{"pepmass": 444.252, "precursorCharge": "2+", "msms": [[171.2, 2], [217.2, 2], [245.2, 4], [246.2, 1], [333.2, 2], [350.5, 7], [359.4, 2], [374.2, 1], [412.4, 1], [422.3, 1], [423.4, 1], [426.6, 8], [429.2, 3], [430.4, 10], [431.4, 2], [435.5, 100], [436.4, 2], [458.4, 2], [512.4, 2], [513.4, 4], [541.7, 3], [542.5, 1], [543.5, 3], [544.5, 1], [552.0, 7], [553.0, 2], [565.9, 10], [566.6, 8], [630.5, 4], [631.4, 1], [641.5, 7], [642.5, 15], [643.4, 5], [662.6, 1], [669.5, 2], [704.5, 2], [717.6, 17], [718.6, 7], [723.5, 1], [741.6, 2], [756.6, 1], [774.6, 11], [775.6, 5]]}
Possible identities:
* LGSSLPWK 99%
PTMs: none
Theoretical neutral mass: 886.4913 Da
Cleavages seen: 7 of 7
Measured neutral mass: 886.489 Da
Residues the ladder does not order: none
What each peak is:
171.2 b2
333.2 y2
430.4 y3
431.4 y3 M+1
435.5 parent-H2O^2
458.4 b5
543.5 y4
544.5 y4 M+1
630.5 y5
631.4 y5 M+1
717.6 y6
718.6 y6 M+1
741.6 b7
774.6 y7
775.6 y7 M+1

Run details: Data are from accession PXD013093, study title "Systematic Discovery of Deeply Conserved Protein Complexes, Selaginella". The sample comes from Selaginella moellendorffii. Experimental condition: run type: fraction series; material: green tissue; extract: native protein extract, size exclusion chromatography; fraction: SEC fraction 26. Digested with trypsin. MS/MS acquired on Orbitrap Fusion Lumos. MS2 resolution: low (0.5 m/z tolerance).